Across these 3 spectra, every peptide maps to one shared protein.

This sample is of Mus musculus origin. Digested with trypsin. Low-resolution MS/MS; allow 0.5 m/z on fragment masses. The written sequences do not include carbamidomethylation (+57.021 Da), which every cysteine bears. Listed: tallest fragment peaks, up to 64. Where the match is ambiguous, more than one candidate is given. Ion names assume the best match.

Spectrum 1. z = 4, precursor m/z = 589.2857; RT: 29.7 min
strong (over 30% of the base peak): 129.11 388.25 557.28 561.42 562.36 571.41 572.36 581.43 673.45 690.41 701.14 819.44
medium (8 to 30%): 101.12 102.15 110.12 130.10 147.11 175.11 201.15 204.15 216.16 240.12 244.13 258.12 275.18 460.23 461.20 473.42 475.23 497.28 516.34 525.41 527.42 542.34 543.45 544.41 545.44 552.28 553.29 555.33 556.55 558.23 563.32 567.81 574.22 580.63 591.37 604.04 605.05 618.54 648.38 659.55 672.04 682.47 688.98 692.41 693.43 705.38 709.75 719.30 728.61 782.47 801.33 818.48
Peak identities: 129.11 = y1-H2O, 147.11 = y1, 204.15 = y2, 216.16 = b2, 388.25 = y4, 460.23 = b4, 475.23 = y5, 562.36 = y6, 563.32 = y6 iso1, 690.41 = y7, 819.44 = y8
Plausible peptides:
#1 SKEDSKTETDITTVEQSSPSGK (prob. 99%)

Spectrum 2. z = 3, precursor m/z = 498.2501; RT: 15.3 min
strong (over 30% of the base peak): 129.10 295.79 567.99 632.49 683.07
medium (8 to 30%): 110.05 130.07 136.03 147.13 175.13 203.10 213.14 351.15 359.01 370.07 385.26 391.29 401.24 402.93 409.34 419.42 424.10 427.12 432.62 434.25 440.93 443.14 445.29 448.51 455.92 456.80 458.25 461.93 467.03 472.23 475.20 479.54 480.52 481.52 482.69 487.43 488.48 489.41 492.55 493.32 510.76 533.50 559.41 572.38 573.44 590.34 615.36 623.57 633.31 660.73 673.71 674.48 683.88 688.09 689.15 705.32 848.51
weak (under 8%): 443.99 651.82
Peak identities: 175.13 = y1, 213.14 = b2-NH3, 295.79 = y5²⁺, 402.93 = y7²⁺, 489.41 = y4, 492.55 = precursor-H2O³⁺, 510.76 = y9²⁺, 567.99 = y10²⁺, 572.38 = y5-H2O, 590.34 = y5, 632.49 = y11²⁺, 683.07 = y12²⁺, 705.32 = y6
Plausible peptides:
#1 KTENSEVDTSARR (prob. 99%)

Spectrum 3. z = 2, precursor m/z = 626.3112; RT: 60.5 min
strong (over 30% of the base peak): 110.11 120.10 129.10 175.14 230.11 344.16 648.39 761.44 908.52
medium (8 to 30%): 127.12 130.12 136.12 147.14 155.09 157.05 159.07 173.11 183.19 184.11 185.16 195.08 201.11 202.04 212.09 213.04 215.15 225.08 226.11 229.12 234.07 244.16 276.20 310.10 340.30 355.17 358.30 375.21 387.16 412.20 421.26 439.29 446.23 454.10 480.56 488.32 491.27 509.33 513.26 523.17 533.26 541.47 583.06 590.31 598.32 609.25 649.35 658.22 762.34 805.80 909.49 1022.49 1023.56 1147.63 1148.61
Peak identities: 120.10 = F immonium, 157.05 = y1-H2O, 175.14 = y1, 212.09 = b2-H2O, 213.04 = b2-NH3, 230.11 = b2, 276.20 = y2, 344.16 = b3, 375.21 = y3, 488.32 = y4, 491.27 = b4, 648.39 = y5, 649.35 = y5 iso1, 761.44 = y6, 762.34 = y6 iso1, 908.52 = y7, 909.49 = y7 iso1, 1022.49 = y8, 1023.56 = y8 iso1
Plausible peptides:
#1 NDNFICLVTR (prob. 99%)

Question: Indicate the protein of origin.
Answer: Biorientation of chromosomes in cell division protein 1-like 1 (Bod1l, E9Q6J5).